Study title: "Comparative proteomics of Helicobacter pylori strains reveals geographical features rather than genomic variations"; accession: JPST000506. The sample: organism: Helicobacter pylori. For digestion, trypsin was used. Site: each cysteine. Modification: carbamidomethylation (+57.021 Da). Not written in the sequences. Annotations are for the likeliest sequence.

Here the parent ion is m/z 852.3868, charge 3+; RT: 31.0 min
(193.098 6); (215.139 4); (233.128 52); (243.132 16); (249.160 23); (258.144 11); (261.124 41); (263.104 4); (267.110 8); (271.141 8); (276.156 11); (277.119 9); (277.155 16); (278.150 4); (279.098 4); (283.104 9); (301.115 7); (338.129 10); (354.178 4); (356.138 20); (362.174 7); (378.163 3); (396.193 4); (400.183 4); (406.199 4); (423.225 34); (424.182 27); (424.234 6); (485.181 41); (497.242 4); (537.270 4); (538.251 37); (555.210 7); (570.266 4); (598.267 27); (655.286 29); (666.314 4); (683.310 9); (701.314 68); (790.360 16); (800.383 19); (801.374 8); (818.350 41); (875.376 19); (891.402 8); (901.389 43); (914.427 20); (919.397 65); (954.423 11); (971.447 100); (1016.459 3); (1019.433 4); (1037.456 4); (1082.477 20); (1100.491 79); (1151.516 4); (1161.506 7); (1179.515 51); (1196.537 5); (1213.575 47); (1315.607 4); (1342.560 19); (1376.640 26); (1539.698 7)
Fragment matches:
276.16,y2 +EK
423.23,y3 +F
538.25,y4 +D
701.31,y5 +Y
800.38,y6 +V
914.43,y7 +N
971.45,y8 +G
1100.49,y9 +E
1213.58,y10 +L
1376.64,y11 +Y
1539.70,y12 +Y
356.14,b3 +SMH
485.18,b4 +E
598.27,b5 +L
655.29,b6 +G
818.35,b7 +Y
919.40,b8 +T
1016.46,b9 +P
1179.52,b10 +Y
258.14,y2-H2O
406.20,y3-NH3
683.31,y5-H2O
954.42,y8-NH3
1082.48,y9-H2O
1196.54,y10-NH3
338.13,b3-H2O
901.39,b8-H2O
1161.51,b10-H2O
570.27,a5
790.36,a7
891.40,a8
1151.52,a10
215.14,internal EL-CO
233.13,internal PY-CO
243.13,internal EL
249.16,internal YL-CO
261.12,internal PY
263.10,internal DF
267.11,internal HE
271.14,internal GNV
277.12,internal FE
277.16,internal YL
279.10,internal YD
283.10,internal EGN-H2O
301.12,internal EGN
362.17,internal YTP
378.16,internal VYD
400.18,internal EGNV
537.27,internal PYYL
555.21,internal YDFE
666.31,internal PYYLE
Proposed peptide: SMHELGYTPYYLEGNVYDFEK [confident]
Formula: C118H163N25O37S
Bond coverage: 17 of 20
Measured neutral mass: 2554.139 Da
Order not fixed by the main ion series: S1-H3, E20-K21